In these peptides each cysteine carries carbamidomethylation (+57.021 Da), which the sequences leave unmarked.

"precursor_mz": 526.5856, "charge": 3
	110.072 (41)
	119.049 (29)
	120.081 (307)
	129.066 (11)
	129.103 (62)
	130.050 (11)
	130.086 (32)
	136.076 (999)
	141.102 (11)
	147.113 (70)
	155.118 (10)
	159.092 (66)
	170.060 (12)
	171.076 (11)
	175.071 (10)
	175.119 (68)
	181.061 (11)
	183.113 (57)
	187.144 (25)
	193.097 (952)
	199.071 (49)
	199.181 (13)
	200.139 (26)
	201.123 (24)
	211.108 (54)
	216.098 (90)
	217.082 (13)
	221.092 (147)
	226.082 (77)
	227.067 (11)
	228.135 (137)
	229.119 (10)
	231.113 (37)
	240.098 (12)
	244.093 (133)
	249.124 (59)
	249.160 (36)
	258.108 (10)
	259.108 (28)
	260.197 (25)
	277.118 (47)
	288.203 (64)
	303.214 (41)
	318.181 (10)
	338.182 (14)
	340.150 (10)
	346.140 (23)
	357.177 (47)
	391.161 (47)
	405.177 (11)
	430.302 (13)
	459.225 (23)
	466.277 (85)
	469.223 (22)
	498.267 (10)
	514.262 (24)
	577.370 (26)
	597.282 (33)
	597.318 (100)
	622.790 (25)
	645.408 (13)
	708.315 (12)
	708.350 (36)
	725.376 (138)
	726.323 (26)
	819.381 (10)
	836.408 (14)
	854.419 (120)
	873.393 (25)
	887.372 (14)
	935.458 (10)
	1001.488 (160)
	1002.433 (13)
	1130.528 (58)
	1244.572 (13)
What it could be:
1. GYLNEFEQMYRK, 99%
Monoisotopic mass: 1576.7344 Da
Precursor mass error: +0.4 ppm
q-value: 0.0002
Precursor neutral mass: 1576.735 Da
Order not fixed by the main ion series: G1-Y2
Assignments: y1 at 147.11 | y2 at 303.21 | y3 at 466.28 | y4 at 597.32 | y5 at 725.38 | y6 at 854.42 | y7 at 1001.49 | y8 at 1130.53 | y9 at 1244.57 | y9++ at 622.79 | b2 at 221.09 | y1-H2O at 129.10 | y1-NH3 at 130.09 | y5-NH3 at 708.35 | y6-H2O at 836.41 | a2 at 193.10 | internal-LN-CO at 200.14 | internal-NE-CO at 216.10 | internal-NE-H2O at 226.08 | internal-LN at 228.14 | internal-EQ-H2O at 240.10 | internal-NE at 244.09 | internal-EF-CO at 249.12 | internal-EQ at 258.11 | internal-EF-H2O at 259.11 | internal-EF at 277.12 | internal-LNE at 357.18 | internal-NEF at 391.16 | internal-FEQ at 405.18 | immonium F at 120.08 | immonium Y at 136.08

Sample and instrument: Proteins were cut into peptides with trypsin. Instrument used: Q Exactive.